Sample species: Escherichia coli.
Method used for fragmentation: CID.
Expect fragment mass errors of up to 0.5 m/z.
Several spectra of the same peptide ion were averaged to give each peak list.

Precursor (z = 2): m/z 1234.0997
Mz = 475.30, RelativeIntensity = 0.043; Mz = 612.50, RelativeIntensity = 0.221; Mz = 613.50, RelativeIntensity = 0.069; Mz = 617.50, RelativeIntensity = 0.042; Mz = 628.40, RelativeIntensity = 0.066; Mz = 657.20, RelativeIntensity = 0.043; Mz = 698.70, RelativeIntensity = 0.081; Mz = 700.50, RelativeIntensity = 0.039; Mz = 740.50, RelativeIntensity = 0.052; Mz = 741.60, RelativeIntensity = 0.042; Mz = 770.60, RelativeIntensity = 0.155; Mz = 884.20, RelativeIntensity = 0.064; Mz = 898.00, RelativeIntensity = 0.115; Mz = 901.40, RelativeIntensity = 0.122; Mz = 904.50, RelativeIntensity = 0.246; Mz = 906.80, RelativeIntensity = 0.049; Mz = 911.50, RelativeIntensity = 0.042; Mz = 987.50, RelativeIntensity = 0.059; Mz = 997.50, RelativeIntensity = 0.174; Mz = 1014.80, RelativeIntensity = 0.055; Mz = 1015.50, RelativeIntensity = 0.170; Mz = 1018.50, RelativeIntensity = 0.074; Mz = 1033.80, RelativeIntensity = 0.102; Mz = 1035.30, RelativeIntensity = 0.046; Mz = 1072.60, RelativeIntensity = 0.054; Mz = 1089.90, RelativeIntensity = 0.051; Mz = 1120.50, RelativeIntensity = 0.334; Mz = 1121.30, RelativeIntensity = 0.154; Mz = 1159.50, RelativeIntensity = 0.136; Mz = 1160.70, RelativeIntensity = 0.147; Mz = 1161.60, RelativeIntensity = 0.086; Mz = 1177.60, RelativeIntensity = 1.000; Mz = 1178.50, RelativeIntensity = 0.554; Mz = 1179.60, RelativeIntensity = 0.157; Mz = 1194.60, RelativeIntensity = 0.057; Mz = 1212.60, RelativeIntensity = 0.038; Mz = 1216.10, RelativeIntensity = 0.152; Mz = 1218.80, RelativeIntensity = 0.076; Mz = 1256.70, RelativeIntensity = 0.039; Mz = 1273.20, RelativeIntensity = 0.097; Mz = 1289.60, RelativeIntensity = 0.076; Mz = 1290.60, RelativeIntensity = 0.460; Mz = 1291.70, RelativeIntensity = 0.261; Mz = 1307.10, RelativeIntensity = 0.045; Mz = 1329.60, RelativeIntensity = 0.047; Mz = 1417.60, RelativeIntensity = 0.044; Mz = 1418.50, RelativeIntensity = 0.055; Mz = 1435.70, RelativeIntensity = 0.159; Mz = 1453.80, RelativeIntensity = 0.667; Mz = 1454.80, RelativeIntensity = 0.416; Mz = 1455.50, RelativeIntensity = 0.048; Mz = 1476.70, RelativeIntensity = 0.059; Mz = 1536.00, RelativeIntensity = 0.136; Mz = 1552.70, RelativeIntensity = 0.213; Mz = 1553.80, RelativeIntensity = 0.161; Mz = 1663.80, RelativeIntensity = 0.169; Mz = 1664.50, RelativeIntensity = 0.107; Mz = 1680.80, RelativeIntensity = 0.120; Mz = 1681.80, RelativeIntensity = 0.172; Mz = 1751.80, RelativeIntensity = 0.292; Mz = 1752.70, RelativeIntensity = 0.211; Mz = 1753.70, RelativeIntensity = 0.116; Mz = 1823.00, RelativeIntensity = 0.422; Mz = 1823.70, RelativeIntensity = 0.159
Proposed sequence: LNSC(+57.02)AVAAQVYIGSEYEHQSIK
Reliability: 99%
Runners-up: none in contention
Molecular formula: C107H167N29O36S; Monoisotopic mass: 2466.1849 Da; Matched intensity: 66%; Cleavages seen: 10 of 21
Fragment ions:
Mz = 475.30, RelativeIntensity = 0.043, label = ?; Mz = 612.50, RelativeIntensity = 0.221, label = y5; Mz = 613.50, RelativeIntensity = 0.069, label = y5 iso1; Mz = 617.50, RelativeIntensity = 0.042, label = a6; Mz = 628.40, RelativeIntensity = 0.066, label = b6-NH3; Mz = 657.20, RelativeIntensity = 0.043, label = ?; Mz = 698.70, RelativeIntensity = 0.081, label = ?; Mz = 700.50, RelativeIntensity = 0.039, label = ?; Mz = 740.50, RelativeIntensity = 0.052, label = ?; Mz = 741.60, RelativeIntensity = 0.042, label = ?; Mz = 770.60, RelativeIntensity = 0.155, label = ?; Mz = 884.20, RelativeIntensity = 0.064, label = ?; Mz = 898.00, RelativeIntensity = 0.115, label = ?; Mz = 901.40, RelativeIntensity = 0.122, label = ?; Mz = 904.50, RelativeIntensity = 0.246, label = y7; Mz = 906.80, RelativeIntensity = 0.049, label = ?; Mz = 911.50, RelativeIntensity = 0.042, label = ?; Mz = 987.50, RelativeIntensity = 0.059, label = ?; Mz = 997.50, RelativeIntensity = 0.174, label = b10-NH3; Mz = 1014.80, RelativeIntensity = 0.055, label = ?; Mz = 1015.50, RelativeIntensity = 0.170, label = y8-H2O; Mz = 1018.50, RelativeIntensity = 0.074, label = ?; Mz = 1033.80, RelativeIntensity = 0.102, label = y8; Mz = 1035.30, RelativeIntensity = 0.046, label = ?; Mz = 1072.60, RelativeIntensity = 0.054, label = ?; Mz = 1089.90, RelativeIntensity = 0.051, label = ?; Mz = 1120.50, RelativeIntensity = 0.334, label = y9; Mz = 1121.30, RelativeIntensity = 0.154, label = y9 iso1; Mz = 1159.50, RelativeIntensity = 0.136, label = b11-H2O or y10-H2O; Mz = 1160.70, RelativeIntensity = 0.147, label = b11-NH3 or y10-NH3; Mz = 1161.60, RelativeIntensity = 0.086, label = ?; Mz = 1177.60, RelativeIntensity = 1.000, label = y10 or b11; Mz = 1178.50, RelativeIntensity = 0.554, label = ?; Mz = 1179.60, RelativeIntensity = 0.157, label = ?; Mz = 1194.60, RelativeIntensity = 0.057, label = ?; Mz = 1212.60, RelativeIntensity = 0.038, label = ?; Mz = 1216.10, RelativeIntensity = 0.152, label = ?; Mz = 1218.80, RelativeIntensity = 0.076, label = ?; Mz = 1256.70, RelativeIntensity = 0.039, label = ?; Mz = 1273.20, RelativeIntensity = 0.097, label = ?; Mz = 1289.60, RelativeIntensity = 0.076, label = ?; Mz = 1290.60, RelativeIntensity = 0.460, label = y11; Mz = 1291.70, RelativeIntensity = 0.261, label = y11 iso1; Mz = 1307.10, RelativeIntensity = 0.045, label = ?; Mz = 1329.60, RelativeIntensity = 0.047, label = b13-H2O; Mz = 1417.60, RelativeIntensity = 0.044, label = b14-NH3; Mz = 1418.50, RelativeIntensity = 0.055, label = ?; Mz = 1435.70, RelativeIntensity = 0.159, label = y12-H2O; Mz = 1453.80, RelativeIntensity = 0.667, label = y12; Mz = 1454.80, RelativeIntensity = 0.416, label = y12 iso1; Mz = 1455.50, RelativeIntensity = 0.048, label = ?; Mz = 1476.70, RelativeIntensity = 0.059, label = ?; Mz = 1536.00, RelativeIntensity = 0.136, label = ?; Mz = 1552.70, RelativeIntensity = 0.213, label = y13; Mz = 1553.80, RelativeIntensity = 0.161, label = y13 iso1; Mz = 1663.80, RelativeIntensity = 0.169, label = y14-NH3; Mz = 1664.50, RelativeIntensity = 0.107, label = ?; Mz = 1680.80, RelativeIntensity = 0.120, label = y14; Mz = 1681.80, RelativeIntensity = 0.172, label = ?; Mz = 1751.80, RelativeIntensity = 0.292, label = y15; Mz = 1752.70, RelativeIntensity = 0.211, label = y15 iso1; Mz = 1753.70, RelativeIntensity = 0.116, label = ?; Mz = 1823.00, RelativeIntensity = 0.422, label = y16; Mz = 1823.70, RelativeIntensity = 0.159, label = ?